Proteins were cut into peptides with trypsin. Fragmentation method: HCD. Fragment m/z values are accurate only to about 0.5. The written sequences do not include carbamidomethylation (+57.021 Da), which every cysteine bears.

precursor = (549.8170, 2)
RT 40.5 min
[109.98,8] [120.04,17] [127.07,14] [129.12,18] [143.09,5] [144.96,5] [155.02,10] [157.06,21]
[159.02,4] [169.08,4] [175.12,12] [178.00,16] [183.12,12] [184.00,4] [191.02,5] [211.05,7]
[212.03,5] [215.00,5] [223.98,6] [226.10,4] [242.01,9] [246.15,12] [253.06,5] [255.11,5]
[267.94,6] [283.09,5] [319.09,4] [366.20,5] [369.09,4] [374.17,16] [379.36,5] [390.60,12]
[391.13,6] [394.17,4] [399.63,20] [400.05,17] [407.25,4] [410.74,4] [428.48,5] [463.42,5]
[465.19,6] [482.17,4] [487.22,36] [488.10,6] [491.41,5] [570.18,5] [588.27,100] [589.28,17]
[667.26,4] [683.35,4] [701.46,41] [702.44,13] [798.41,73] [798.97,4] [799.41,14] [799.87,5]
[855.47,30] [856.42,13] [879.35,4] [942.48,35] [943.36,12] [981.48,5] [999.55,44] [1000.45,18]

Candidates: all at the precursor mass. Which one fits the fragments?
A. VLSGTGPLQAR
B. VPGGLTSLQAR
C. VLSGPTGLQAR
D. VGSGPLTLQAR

Pick D, VGSGPLTLQAR. Ion types: b and y; matched: 7 for A, 5 for B, 7 for C and 13 for D.

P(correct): 99%
Fragment annotation:
ion	m/z
y1	175.12
y2	246.15
y3	374.17
y4	487.22
y5	588.27
y6	701.46
y7	798.41
y7++	399.63
y8	855.47
y9	942.48
y10	999.55
b2	157.06
y6-H2O	683.35
y10-H2O	981.48
b3-H2O	226.10
b4-H2O	283.09
a2	129.12
y4 M+1	488.10
y5 M+1	589.28
y6 M+1	702.44
y8 M+1	856.42
y9 M+1	943.36
y10 M+1	1000.45